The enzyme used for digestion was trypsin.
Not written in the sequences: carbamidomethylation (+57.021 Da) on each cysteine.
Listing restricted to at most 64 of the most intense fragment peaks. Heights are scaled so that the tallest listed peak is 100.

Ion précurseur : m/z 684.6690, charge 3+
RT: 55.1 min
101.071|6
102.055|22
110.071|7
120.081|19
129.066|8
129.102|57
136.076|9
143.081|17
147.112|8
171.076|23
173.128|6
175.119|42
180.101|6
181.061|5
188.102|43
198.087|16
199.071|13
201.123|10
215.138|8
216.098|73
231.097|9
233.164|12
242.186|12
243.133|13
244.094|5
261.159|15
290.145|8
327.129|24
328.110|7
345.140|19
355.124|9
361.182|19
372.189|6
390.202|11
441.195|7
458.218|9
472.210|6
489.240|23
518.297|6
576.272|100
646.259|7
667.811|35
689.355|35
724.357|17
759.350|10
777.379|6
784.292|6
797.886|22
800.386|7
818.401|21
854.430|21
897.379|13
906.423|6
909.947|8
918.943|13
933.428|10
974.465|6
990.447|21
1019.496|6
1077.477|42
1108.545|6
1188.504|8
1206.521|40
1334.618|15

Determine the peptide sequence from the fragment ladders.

The precursor ion (m/z 684.6690, charge 3+) has a neutral mass of 2050.985 Da.

y ladder, read from the C-terminal end, beginning with water plus a proton (19.018):
y1 175.119: +156.101 = R
y2 290.145: +115.026 = D
y3 361.182: +71.037 = A
y4 489.240: +128.058 = Q
y5 576.272: +87.032 = S
y6 689.355: +113.083 = L/I
y7 818.401: +129.046 = E
y8 933.428: +115.027 = D
y9 990.447: +57.019 = G
y10 1077.477: +87.030 = S
y11 1206.521: +129.044 = E
y12 1334.618: +128.097 = K
From: last y ion; to: whole peptide (MH+); difference: 717.37 = a stretch that the mass alone does not identify

We read the b series from the N-terminus, starting from a proton (1.007):
b2 216.098: +215.091 = possibly N + T, or Q + S
b3 345.140: +129.042 = E

The complement of y 1334.618 lies 373.24 from b 345.140: a stretch that the mass alone does not identify

These steps get as far as [215.091]E[373.24]KESGDELSQADR, leaving the gaps open. I and L are not distinguished.

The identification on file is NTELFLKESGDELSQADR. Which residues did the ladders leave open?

215.091 Da is NT, whose residues add up to 215.091.
373.24 Da is LFL, whose residues add up to 373.237.
The whole peptide comes to 2050.981 Da, against 2050.985 measured.

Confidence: almost certain, 99%
Interpreted peaks: 576.272 = y5+, 216.098 = b2+, 188.102 = a2+, 1077.477 = y10+, 175.119 = y1+, 1206.521 = y11+, 689.355 = y6+, 667.811 = y12++, 327.129 = b3-H2O+, 489.240 = y4+, 102.055 = Imm-E, 797.886 = y14++, 818.401 = y7+, 854.430 = y15++, 990.447 = y9+, 361.182 = y3+, 345.140 = b3+, 120.081 = Imm-F, 724.357 = y13++, 198.087 = b2-H2O+, 261.159 = int(LF), 1334.618 = y12+, 918.943 = y16++, 199.071 = b2-NH3+, 243.133 = int(EL), 242.186 = int(LK), 233.164 = int(LF-CO), 390.202 = int(ELF), 933.428 = y8+, 201.123 = int(LS), 458.218 = int(ELSQ), 231.097 = int(TE), 1188.504 = y11-H2O+, 215.138 = int(EL-CO), 909.947 = y16-H2O++, 290.145 = y2+, 328.110 = b3-NH3+, 441.195 = b4-NH3+, 800.386 = y7-H2O+, 372.189 = int(ELF-H2O), 101.071 = Imm-Q, 472.210 = y4-NH3+, 518.297 = int(FLKE), 173.128 = int(LS-CO)